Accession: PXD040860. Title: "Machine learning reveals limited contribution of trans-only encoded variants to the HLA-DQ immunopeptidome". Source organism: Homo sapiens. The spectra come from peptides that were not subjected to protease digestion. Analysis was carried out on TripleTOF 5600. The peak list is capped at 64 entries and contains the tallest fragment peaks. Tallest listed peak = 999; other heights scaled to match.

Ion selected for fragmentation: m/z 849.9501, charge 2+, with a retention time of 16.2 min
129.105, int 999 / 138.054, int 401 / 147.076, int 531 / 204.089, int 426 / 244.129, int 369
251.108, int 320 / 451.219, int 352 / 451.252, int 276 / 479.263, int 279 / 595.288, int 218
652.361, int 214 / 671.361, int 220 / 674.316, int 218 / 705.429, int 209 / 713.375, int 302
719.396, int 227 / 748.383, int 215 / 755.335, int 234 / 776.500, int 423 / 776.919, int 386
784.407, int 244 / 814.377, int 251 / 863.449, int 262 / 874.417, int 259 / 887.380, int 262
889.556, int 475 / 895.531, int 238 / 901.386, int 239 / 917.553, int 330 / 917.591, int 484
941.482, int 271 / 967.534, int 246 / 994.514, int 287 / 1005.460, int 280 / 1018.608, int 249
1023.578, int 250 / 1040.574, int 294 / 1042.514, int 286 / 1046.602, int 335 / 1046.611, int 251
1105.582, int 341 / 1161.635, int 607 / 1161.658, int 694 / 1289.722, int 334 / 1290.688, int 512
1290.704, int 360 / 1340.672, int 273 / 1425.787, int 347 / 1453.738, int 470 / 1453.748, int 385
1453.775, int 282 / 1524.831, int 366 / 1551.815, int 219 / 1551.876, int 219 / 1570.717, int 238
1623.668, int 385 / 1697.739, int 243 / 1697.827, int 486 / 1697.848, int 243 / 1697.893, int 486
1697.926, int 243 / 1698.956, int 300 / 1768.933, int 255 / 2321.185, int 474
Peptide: KLRTYAAIEDEYVQ (0.99)
Modified residues: none
Mass error: +13.6 ppm
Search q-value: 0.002
Organism: Homo sapiens
Observed mass: 1697.886 Da
Fragment assignments:
147.076	y1
776.919	b13²⁺
889.556	a8
917.553	b8
1018.608	a9
1046.602	b9
1161.635	b10
1290.688	b11
1453.738	b12
1570.717	y13